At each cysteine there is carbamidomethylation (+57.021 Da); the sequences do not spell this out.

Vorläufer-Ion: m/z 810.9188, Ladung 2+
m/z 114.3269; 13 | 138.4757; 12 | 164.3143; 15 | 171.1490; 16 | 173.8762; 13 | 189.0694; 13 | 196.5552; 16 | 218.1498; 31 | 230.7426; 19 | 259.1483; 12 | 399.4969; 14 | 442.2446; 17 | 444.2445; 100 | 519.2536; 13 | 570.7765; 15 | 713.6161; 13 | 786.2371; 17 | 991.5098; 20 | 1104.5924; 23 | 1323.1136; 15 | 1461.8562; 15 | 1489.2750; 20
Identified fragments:
218.1498 y2 +AK
444.2445 y4 +PE
991.5098 y9
1104.5924 y10 +I
189.0694 b2 +GM
Proposed peptide: GMNTLIGYDLVPEAK
Conf.: fairly high
Molecular formula: C72H117N17O23S
Calculated mass: 1619.8229 Da
Mass error: +0.1 ppm
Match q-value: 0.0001
Order not fixed by the main ion series: G1-M2, N3-L5, G7-V11, P12-E13, A14-K15

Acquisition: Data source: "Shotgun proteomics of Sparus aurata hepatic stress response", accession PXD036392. The origin of the sample is Sparus aurata. Sample details: material: liver; trial: overcrowding; time: 54 days. Protein cleavage by trypsin. MS instrument: Q Exactive.